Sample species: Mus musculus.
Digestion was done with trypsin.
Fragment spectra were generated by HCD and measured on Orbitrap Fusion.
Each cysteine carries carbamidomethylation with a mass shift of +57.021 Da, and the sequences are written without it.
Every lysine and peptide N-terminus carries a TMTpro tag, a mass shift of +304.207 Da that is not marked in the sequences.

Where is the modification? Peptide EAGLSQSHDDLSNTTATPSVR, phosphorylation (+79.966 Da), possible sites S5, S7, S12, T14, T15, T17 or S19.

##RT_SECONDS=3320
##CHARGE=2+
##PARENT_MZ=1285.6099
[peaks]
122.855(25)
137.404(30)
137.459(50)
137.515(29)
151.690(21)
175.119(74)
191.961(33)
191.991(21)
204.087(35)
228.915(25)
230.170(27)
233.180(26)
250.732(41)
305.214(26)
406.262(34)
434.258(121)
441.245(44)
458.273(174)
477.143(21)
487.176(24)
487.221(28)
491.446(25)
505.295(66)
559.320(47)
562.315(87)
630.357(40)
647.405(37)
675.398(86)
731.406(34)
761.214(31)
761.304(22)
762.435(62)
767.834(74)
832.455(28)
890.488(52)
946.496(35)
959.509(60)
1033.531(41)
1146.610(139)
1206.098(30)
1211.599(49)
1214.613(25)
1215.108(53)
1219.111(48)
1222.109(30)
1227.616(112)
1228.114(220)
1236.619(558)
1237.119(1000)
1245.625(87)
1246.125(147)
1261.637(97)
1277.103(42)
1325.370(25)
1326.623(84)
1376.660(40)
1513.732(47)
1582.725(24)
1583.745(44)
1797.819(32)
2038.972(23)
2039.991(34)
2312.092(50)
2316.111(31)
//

The answer is S7, corresponding to EAGLSQS(+79.97)HDDLSNTTATPSVR. Localization to S7 is in line with b(5)+ at 762.435 and b(6)+ at 890.488; localization to S5 is not. The ions y(11)+ at 1146.610, y(12)+ at 1261.637 and y(14)+ at 1513.732 fit S7 and not S12. Supporting ion data: y(11)+ at 1146.610, y(12)+ at 1261.637 and y(14)+ at 1513.732. Fit: S7, not T14.

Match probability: 0.99
Fragment assignments:
| m/z | ion |
|---|---|
| 1237.12 | prec-H3PO4++ isotope |
| 1236.62 | prec-H3PO4++ |
| 458.27 | y(4)+ |
| 1146.61 | y(11)+ |
| 434.26 | b(1)+ |
| 1261.64 | y(12)+ |
| 562.32 | b(3)+ |
| 675.40 | b(4)+ |
| 1326.62 | b(10)-H3PO4+ |
| 175.12 | y(1)+ |
| 505.30 | b(2)+ |
| 762.44 | b(5)+ |
| 959.51 | b(7)-H3PO4+ |
| 890.49 | b(6)+ |
| 1211.60 | b(9)-H3PO4+ |
| 559.32 | y(5)+ |
| 1513.73 | y(14)+ |
| 441.25 | y(4)-NH3+ |
| 1277.10 | prec-NH3++ |
| 1033.53 | y(10)+ |
| 630.36 | y(6)+ |
| 1376.66 | y(13)+ |
| 647.41 | a(4)+ |
| 946.50 | y(9)+ |
| 2039.99 | y(20)-H3PO4+ isotope |
| 731.41 | y(7)+ |
| 406.26 | a(1)+ |
| 1797.82 | y(17)-H3PO4+ |
| 832.46 | y(8)+ |
| 305.21 | intact tag |
| 2038.97 | y(20)-H3PO4+ |